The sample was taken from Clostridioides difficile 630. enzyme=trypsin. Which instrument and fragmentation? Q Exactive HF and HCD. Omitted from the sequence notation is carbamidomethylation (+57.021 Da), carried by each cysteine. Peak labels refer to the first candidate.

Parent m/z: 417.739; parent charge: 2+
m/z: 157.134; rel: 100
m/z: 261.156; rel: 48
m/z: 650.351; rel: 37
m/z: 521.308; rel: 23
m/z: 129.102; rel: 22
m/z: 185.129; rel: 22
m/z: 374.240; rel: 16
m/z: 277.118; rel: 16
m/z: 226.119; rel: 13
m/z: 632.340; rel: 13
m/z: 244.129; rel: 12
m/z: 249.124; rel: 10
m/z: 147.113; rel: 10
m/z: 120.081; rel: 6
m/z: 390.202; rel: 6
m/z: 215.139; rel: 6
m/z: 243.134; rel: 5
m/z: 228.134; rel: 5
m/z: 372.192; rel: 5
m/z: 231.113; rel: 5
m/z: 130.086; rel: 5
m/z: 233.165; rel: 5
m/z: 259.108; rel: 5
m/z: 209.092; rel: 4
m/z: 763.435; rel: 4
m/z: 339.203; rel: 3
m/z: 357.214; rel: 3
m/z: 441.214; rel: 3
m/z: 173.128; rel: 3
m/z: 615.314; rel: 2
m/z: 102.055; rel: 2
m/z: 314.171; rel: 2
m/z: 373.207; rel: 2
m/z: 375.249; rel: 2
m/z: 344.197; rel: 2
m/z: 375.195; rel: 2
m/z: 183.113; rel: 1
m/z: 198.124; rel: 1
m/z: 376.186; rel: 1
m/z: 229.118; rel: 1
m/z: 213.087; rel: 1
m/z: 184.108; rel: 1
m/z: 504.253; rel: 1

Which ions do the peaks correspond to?
147.113 y1 | 261.156 y2 | 374.240 y3 | 521.308 y4 | 650.351 y5 | 763.435 y6 | 185.129 b2 | 314.171 b3 | 129.102 y1-H2O | 130.086 y1-NH3 | 244.129 y2-NH3 | 357.214 y3-NH3 | 632.340 y5-H2O | 157.134 a2 | 215.139 internal LE-CO | 228.134 internal LN | 243.134 internal LE | 249.124 internal EF-CO | 259.108 internal EF-H2O | 277.118 internal EF | 372.192 internal LEF-H2O | 390.202 internal LEF | 102.055 Imm-E | 120.081 Imm-F

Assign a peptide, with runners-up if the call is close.
ALEFLNK
Confidence: 99%
Competing matches: none

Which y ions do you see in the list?
y1, y2, y3, y4, y5 and y6.

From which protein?
Pyridoxamine 5'-phosphate oxidase family protein (CD630_02790, Q18D22), residues 3 to 9.

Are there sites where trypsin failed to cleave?
Zero missed sites.